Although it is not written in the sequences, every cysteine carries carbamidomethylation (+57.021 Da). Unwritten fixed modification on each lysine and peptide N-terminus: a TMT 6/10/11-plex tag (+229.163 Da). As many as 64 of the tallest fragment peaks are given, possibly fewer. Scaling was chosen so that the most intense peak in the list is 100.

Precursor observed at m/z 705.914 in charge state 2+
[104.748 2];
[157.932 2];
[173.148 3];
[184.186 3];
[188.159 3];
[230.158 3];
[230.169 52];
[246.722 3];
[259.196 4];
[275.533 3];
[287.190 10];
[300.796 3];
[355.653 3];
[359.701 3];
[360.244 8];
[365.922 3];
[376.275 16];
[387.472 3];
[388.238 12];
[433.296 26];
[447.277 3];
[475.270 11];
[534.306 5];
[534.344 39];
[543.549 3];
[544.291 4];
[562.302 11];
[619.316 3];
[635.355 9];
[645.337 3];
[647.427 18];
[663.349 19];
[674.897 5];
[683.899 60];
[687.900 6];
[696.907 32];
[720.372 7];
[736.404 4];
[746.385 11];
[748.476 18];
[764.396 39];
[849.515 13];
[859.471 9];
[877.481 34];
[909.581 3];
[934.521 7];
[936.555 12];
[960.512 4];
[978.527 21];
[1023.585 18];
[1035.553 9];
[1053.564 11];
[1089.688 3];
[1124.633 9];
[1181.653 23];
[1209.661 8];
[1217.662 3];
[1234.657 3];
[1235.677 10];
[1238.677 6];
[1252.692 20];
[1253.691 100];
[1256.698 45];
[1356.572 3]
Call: GTSSTTITGK
P(correct): 0.99
Also possible: none
Modifications: only the fixed ones
Chemical formula: C54[13C]8H109N13[15N]2O21
Monoisotopic mass: 1409.8132 Da
Matched intensity: 57%
Bond coverage: 9 of 9
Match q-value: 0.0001
Protein match: Plasminogen (PLG, A0ABI7ZLQ3)
Position in protein: 389-398
Precursor neutral mass: 1409.813 Da
Assigned peaks:
[104.748 2] ?;
[157.932 2] ?;
[173.148 3] ?;
[184.186 3] ?;
[188.159 3] ?;
[230.158 3] ?;
[230.169 52] intact tag;
[246.722 3] ?;
[259.196 4] a1;
[275.533 3] ?;
[287.190 10] b1;
[300.796 3] ?;
[355.653 3] ?;
[359.701 3] ?;
[360.244 8] a2;
[365.922 3] ?;
[376.275 16] y1;
[387.472 3] ?;
[388.238 12] b2;
[433.296 26] y2;
[447.277 3] a3;
[475.270 11] b3;
[534.306 5] a4;
[534.344 39] y3;
[543.549 3] ?;
[544.291 4] b4-H2O;
[562.302 11] b4;
[619.316 3] ?;
[635.355 9] a5;
[645.337 3] b5-H2O;
[647.427 18] y4;
[663.349 19] b5;
[674.897 5] ?;
[683.899 60] ?;
[687.900 6] ?;
[696.907 32] precursor-H2O++;
[720.372 7] ?;
[736.404 4] a6;
[746.385 11] b6-H2O;
[748.476 18] y5;
[764.396 39] b6;
[849.515 13] y6;
[859.471 9] b7-H2O;
[877.481 34] b7;
[909.581 3] ?;
[934.521 7] ?;
[936.555 12] y7;
[960.512 4] b8-H2O;
[978.527 21] b8;
[1023.585 18] y8;
[1035.553 9] b9;
[1053.564 11] ?;
[1089.688 3] ?;
[1124.633 9] y9;
[1181.653 23] ?;
[1209.661 8] ?;
[1217.662 3] ?;
[1234.657 3] ?;
[1235.677 10] ?;
[1238.677 6] ?;
[1252.692 20] ?;
[1253.691 100] ?;
[1256.698 45] ?;
[1356.572 3] ?

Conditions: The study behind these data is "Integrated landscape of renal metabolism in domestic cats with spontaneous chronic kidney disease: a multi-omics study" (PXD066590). This sample is of Felis catus origin. Sample conditions: material: kidney medulla. The sample was digested using trypsin. Data acquired on Orbitrap Fusion Lumos.